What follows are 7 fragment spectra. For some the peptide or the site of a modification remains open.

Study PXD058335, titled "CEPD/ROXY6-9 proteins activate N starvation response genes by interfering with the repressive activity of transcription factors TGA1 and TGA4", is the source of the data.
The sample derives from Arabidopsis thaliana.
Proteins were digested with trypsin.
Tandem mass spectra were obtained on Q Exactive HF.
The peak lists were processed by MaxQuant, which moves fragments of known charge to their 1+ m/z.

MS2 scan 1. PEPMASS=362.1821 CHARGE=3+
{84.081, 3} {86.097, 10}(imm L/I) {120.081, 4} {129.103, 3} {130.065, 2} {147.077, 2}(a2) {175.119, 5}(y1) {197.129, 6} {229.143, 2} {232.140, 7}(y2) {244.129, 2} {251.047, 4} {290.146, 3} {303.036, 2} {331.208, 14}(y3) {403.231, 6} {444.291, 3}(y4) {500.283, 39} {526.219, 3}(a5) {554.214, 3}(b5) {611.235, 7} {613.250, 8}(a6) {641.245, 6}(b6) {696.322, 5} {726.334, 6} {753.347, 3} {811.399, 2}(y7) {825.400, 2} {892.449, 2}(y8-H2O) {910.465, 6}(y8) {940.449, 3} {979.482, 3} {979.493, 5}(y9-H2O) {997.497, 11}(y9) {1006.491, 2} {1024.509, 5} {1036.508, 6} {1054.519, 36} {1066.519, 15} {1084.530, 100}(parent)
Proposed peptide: SSVLESIVGR and a calcium ion in place of two protons (+37.947 Da), position not fixed by the fragments
ID confidence: 90%
Not ruled out: none
Neutral mass: 1083.524 Da

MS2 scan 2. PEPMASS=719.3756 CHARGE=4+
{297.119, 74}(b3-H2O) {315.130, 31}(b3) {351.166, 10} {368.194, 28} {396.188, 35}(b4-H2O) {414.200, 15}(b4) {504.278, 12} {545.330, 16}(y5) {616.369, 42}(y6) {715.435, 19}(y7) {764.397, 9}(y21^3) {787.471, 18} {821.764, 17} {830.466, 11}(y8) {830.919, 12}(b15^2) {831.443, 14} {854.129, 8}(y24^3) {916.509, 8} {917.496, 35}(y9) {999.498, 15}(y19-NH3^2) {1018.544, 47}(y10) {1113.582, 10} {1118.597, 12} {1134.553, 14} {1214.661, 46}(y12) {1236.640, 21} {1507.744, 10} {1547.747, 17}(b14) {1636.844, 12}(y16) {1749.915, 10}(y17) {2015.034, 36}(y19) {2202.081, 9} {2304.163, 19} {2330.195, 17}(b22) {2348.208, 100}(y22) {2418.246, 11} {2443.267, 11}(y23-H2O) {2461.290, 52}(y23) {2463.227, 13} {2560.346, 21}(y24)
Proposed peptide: EGQVIGYLHQLGTELPVTSDVAGEVLK with a sodium ion in place of a proton (+21.982 Da); the site is not settled
ID confidence: 90%
Not ruled out: none
Neutral mass: 2873.473 Da

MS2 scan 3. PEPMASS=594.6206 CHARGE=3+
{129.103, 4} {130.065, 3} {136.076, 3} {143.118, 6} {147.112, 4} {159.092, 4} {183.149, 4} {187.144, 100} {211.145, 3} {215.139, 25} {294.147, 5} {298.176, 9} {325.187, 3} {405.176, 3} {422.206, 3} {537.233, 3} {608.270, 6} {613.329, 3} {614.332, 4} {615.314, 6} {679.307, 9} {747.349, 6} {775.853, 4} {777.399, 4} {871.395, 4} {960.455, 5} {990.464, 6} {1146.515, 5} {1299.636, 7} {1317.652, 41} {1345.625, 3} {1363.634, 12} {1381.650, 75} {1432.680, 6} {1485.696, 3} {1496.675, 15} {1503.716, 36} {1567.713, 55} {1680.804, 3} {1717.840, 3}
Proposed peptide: not identified
Neutral mass: 1780.840 Da

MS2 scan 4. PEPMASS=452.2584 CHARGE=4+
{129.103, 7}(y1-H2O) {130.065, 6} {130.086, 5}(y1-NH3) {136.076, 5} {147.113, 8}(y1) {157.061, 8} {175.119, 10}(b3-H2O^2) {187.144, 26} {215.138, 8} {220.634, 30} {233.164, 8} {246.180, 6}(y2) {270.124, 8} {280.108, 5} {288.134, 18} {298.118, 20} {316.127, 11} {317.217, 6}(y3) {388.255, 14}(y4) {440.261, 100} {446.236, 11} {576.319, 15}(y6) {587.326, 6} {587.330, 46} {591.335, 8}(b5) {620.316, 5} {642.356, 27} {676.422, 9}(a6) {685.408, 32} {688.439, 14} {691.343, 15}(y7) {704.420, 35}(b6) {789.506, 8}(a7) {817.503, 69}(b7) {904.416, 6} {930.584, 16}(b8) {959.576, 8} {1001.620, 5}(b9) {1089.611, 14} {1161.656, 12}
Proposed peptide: RPIHSILIANN(+0.98)GMAAVK
ID confidence: 98%
Not ruled out: none
Share of listed intensity explained: 35%; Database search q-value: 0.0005; Neutral mass: 1805.004 Da

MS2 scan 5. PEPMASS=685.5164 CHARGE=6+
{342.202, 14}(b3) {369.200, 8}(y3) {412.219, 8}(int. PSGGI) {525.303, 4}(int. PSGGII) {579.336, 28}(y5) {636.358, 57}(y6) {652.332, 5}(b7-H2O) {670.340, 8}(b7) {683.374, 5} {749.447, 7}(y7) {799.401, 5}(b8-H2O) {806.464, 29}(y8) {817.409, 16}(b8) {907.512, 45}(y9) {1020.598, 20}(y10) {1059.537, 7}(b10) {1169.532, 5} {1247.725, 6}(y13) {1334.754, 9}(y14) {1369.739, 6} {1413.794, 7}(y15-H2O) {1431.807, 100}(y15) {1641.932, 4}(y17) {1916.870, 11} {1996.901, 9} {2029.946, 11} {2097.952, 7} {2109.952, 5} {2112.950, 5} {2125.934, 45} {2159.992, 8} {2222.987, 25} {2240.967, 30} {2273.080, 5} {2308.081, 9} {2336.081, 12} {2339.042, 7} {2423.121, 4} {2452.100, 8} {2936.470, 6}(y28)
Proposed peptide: LLDPGSSFLELSQLAGHELYEEPLPSGGIITGIGPIHGR plus a calcium ion in place of two protons (+37.947 Da), site not determined
ID confidence: 40%
Not ruled out: none
Neutral mass: 4107.055 Da

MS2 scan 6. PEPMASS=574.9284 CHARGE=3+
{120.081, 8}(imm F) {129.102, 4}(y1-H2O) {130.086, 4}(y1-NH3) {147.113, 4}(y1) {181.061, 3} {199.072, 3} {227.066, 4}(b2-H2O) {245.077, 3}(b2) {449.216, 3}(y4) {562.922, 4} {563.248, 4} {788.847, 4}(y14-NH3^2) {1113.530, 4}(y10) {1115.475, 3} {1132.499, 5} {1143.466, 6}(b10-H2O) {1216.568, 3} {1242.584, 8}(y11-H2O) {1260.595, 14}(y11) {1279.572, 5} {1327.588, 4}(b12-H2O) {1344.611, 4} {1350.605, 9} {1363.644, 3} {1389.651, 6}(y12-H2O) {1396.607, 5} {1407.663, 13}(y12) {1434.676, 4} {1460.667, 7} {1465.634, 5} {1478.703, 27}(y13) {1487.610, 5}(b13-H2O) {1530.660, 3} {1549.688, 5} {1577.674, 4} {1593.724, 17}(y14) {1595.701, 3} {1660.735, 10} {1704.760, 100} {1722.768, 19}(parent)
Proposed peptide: EDAFFLAVTELAC(+57.02)AK plus a calcium ion in place of two protons (+37.947 Da), site not determined
ID confidence: 90%
Not ruled out: none
Neutral mass: 1721.763 Da

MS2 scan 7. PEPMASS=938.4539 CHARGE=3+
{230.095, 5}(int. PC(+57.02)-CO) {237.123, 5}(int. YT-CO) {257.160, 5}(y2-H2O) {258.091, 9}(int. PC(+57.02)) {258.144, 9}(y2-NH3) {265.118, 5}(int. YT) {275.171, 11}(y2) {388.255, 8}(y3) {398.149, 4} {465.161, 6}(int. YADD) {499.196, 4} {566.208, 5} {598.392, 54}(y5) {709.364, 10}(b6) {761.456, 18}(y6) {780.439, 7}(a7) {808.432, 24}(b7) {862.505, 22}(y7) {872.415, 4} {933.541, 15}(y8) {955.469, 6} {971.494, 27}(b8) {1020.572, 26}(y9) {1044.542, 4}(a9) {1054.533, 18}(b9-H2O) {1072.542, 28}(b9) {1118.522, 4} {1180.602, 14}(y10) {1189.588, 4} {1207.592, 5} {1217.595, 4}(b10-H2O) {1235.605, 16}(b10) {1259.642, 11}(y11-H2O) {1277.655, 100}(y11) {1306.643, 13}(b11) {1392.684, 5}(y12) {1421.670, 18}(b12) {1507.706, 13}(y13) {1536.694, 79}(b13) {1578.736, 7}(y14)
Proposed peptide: VVD(-18.01)REQVYTYADDPC(+57.02)SATYPLIQK
ID confidence: 75%
Not ruled out: VVDRE(-18.01)QVYTYADDPC(+57.02)SATYPLIQK (confidence 10%)
Neutral mass: 2812.340 Da